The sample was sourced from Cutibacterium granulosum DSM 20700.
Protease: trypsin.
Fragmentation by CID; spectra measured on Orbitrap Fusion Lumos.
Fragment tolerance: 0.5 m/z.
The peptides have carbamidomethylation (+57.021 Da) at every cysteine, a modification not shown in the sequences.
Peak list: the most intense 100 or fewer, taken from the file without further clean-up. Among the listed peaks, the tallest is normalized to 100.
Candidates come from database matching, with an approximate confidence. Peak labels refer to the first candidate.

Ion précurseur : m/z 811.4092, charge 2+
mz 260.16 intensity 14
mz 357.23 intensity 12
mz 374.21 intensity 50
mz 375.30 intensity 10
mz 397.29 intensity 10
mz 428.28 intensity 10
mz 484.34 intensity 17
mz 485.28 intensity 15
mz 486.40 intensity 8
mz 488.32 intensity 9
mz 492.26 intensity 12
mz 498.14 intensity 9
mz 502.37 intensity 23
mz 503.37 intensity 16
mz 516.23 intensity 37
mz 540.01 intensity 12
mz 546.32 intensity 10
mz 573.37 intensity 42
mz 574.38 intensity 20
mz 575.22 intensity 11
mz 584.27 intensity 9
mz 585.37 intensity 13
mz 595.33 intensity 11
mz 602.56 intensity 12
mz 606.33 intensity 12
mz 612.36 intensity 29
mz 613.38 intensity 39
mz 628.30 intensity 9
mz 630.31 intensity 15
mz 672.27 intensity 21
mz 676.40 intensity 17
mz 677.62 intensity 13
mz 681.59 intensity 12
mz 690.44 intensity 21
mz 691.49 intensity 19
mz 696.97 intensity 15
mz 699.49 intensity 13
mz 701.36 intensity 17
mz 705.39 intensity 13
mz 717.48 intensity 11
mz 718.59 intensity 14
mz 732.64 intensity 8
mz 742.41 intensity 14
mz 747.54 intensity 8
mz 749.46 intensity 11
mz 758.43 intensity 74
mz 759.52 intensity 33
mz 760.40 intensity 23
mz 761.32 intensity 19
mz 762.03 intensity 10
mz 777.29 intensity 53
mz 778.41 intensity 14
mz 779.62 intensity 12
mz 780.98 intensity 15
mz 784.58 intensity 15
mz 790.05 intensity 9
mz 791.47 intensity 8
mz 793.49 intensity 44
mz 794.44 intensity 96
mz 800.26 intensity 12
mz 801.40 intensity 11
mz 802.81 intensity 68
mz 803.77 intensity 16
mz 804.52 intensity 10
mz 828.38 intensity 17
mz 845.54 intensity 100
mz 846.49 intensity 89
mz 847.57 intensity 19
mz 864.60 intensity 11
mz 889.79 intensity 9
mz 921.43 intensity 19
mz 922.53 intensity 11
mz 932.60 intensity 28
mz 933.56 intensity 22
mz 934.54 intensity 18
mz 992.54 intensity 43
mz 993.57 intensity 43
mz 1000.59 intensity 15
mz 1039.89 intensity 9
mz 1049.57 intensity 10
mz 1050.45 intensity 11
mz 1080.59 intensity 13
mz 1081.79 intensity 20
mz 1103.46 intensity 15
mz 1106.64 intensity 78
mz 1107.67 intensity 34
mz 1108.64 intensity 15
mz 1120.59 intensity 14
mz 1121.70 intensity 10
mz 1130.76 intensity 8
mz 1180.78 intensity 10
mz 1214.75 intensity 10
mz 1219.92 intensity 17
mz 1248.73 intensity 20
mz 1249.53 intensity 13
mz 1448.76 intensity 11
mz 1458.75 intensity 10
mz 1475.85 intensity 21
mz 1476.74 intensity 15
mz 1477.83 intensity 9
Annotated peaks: 260.16 y2; 374.21 y3; 502.37 y4; 573.37 y5; 701.36 y6; 758.43 y7; 845.54 y8; 992.54 y9; 1106.64 y10; 718.59 y13++; 762.03 y14++; 516.23 b5; 630.31 b6; 777.29 b7; 864.60 b8; 921.43 b9; 1049.57 b10; 1120.59 b11; 1248.73 b12; 1475.85 b14; 357.23 y3-NH3; 484.34 y4-H2O; 498.14 b5-H2O; 612.36 b6-H2O; 613.38 b6-NH3; 1103.46 b11-NH3; 1458.75 b14-NH3; 488.32 a5; 802.81 parent-H2O++; 574.38 y5 iso1; 759.52 y7 iso1; 778.41 b7 iso1; 922.53 b9 iso1; 1107.67 y10 iso1; 1121.70 b11 iso1; 1476.74 b14 iso1
Leading candidate: VSDTLNFSGQAQNIK
Est. probability: 90%
Formula: C69H112N20O25
Calculated monoisotopic mass: 1620.8107 Da